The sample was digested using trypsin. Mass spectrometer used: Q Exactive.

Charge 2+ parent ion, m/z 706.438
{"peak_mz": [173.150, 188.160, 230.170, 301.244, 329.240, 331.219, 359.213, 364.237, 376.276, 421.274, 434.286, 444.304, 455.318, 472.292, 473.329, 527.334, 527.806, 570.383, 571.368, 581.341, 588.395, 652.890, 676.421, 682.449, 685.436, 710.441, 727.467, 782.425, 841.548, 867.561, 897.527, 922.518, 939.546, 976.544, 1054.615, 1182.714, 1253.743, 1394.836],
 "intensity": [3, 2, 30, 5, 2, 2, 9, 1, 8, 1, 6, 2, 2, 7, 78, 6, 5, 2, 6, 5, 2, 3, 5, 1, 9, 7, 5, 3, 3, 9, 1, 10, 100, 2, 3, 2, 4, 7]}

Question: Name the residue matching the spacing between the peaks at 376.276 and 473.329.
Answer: Measured gap 97.053 versus residue mass 97.053: a match to proline (P).

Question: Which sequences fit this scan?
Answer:
- [+229.1629]-EIVRPDPK[+229.1629] (99%)

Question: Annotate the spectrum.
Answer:
y1 +K[+229.1629] 376.276
y2 +P 473.329
y7++ 527.334
b1 +[+229.1629]-E 359.213
b3 +IV 571.368
b4 +R 727.467
b4++ 364.237
b6 +PD 939.546
y2-H2O 455.318
b4-NH3 710.441
b6-NH3 922.518
a1 331.219
a2 444.304
intact tag 230.170

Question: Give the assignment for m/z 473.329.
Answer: The peak at m/z 473.329 belongs to y2, i.e. the last 2 residues (PK), charge 1+.

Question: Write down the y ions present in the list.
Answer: y1, y2 and y7.